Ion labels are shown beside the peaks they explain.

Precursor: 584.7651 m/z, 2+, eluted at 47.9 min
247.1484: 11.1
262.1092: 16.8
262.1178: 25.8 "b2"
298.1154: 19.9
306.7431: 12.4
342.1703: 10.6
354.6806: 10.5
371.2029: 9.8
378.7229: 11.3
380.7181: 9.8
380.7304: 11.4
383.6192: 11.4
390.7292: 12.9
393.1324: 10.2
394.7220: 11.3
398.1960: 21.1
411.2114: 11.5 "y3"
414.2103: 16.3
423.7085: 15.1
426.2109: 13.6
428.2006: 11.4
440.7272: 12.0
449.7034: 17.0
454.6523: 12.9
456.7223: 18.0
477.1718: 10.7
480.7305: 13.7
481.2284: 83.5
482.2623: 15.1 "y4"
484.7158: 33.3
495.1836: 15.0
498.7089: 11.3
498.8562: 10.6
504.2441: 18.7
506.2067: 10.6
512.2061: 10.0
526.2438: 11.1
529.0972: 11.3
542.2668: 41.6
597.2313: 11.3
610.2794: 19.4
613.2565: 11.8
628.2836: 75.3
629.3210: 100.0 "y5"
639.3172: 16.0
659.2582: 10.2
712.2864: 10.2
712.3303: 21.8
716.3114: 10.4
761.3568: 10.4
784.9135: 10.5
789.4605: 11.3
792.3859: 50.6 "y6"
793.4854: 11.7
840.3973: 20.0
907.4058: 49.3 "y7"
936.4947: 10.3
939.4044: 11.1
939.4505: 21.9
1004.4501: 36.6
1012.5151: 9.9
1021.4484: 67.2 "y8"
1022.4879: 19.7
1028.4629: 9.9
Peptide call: FNDYFATYK
Confidence: 0.99
Molecular formula: C57H73N11O16 | Monoisotopic mass: 1167.5237 Da | Precursor mass error: -6.9 ppm | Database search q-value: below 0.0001 | Neutral mass: 1167.516 Da | Residues whose order the peaks leave open: T7-K9

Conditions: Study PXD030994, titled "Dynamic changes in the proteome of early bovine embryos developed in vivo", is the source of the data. The sample comes from Bos taurus. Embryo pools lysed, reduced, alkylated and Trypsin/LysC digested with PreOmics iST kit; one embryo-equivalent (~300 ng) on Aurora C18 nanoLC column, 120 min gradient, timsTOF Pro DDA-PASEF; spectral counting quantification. The sample: strain: Holstein (donor dams); material: pooled embryos; setting: developed in vivo; time: blastocyst. Protease for the digest: trypsin. Source instrument: timsTOF Pro.